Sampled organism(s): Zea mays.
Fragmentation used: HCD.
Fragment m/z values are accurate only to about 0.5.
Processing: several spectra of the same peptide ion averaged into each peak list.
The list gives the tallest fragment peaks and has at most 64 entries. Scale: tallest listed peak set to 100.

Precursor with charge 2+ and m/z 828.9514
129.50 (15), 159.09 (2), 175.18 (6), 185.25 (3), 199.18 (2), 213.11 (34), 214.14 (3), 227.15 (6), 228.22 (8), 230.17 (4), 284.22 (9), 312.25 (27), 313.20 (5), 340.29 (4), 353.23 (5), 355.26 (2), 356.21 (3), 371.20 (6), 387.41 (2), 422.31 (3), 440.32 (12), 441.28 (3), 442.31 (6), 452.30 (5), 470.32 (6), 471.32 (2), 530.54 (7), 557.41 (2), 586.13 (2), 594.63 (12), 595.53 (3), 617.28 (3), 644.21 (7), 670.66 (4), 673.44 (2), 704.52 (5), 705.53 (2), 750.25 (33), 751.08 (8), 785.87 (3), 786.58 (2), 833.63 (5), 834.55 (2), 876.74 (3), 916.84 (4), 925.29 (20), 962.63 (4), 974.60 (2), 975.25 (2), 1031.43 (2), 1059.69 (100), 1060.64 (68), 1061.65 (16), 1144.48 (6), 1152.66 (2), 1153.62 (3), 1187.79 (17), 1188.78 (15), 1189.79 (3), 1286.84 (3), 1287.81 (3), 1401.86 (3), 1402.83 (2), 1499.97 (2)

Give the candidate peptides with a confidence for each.
SAPDVKPEEFAVLVR
How sure: near certain, 99%

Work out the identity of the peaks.
175.18 [y1], 387.41 [y3], 557.41 [y5], 704.52 [y6], 833.63 [y7], 962.63 [y8], 1059.69 [y9], 530.54 [y9(2+)], 1187.79 [y10], 594.63 [y10(2+)], 1286.84 [y11], 1401.86 [y12], 750.25 [y13(2+)], 159.09 [b2], 371.20 [b4], 470.32 [b5], 353.23 [b4-H2O], 452.30 [b5-H2O], 1153.62 [b11-H2O], 228.22 [a3], 442.31 [a5], 471.32 [b5 M+1], 705.53 [y6 M+1], 834.55 [y7 M+1], 1060.64 [y9 M+1], 1188.78 [y10 M+1], 1402.83 [y12 M+1]

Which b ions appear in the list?
b2, b4 and b5.

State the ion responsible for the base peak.
m/z 1059.69 is labelled y9, which refers to the last 9 residues (PEEFAVLVR), charge 1+.